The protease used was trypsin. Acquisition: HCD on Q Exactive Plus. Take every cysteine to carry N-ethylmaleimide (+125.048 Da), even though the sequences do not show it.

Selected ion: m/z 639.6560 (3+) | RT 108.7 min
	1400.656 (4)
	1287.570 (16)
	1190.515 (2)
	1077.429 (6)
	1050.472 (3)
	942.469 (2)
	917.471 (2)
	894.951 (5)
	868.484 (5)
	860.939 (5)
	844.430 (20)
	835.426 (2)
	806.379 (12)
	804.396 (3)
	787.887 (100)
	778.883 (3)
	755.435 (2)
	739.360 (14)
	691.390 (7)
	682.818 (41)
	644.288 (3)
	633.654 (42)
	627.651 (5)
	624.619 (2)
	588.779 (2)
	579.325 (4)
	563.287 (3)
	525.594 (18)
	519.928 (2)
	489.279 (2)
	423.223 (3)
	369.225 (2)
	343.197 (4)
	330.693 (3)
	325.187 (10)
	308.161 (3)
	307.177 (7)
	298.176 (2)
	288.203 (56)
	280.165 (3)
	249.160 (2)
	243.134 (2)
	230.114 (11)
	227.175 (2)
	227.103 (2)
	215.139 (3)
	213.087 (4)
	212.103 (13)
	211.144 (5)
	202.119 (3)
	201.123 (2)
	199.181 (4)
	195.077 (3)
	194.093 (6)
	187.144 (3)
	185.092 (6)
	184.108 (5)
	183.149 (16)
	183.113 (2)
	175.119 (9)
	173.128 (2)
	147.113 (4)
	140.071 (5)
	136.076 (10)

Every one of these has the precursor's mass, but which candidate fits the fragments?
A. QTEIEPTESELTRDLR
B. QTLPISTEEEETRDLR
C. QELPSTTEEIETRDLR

B fits best.

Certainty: almost certain
Peak labels: [(173.128, "internal IS-CO"), (175.119, "y1"), (183.113, "internal IS-H2O"), (183.149, "internal LP-CO"), (187.144, "internal TL-CO"), (201.123, "internal IS"), (202.119, "y3^2+"), (211.144, "internal LP"), (212.103, "b2-H2O"), (213.087, "b2-NH3"), (215.139, "internal TL"), (230.114, "b2"), (280.165, "internal PIS-H2O"), (288.203, "y2"), (298.176, "internal PIS"), (325.187, "b3-H2O"), (330.693, "y5^2+"), (343.197, "b3"), (423.223, "b4-NH3"), (525.594, "y13^3+"), (563.287, "y14^3+"), (588.779, "y9^2+"), (633.654, "p-H2O^3+"), (682.818, "y11^2+"), (739.360, "y12^2+"), (778.883, "y13-H2O^2+"), (787.887, "y13^2+"), (806.379, "b14-H2O^2+"), (835.426, "y14-H2O^2+"), (844.430, "y14^2+"), (894.951, "y15^2+")]